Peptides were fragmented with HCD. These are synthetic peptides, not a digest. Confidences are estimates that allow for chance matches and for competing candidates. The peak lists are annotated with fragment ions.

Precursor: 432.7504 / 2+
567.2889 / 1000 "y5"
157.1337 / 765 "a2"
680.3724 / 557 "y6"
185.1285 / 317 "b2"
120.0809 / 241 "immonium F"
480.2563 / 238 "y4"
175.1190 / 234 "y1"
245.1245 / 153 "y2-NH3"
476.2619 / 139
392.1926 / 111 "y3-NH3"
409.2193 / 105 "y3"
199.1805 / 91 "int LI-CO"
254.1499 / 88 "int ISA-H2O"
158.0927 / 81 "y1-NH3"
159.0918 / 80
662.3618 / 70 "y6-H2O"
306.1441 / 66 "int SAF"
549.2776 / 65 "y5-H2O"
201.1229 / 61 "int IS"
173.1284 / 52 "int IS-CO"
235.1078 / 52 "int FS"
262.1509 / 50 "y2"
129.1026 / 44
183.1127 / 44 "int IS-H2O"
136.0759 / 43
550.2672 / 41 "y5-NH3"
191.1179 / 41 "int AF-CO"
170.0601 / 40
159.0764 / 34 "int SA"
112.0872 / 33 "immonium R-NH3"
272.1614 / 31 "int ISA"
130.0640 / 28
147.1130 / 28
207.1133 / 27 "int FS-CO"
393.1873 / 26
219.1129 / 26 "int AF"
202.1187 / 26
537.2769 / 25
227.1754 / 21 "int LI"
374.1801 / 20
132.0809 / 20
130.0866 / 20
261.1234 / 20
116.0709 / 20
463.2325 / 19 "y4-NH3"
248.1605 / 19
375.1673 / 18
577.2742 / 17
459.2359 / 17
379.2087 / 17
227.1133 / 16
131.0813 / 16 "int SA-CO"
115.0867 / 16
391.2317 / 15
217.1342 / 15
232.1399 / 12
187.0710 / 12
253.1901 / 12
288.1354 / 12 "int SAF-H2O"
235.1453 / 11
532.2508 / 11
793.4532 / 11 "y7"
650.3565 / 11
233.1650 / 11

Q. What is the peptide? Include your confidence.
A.
1. ALISAFSR 99%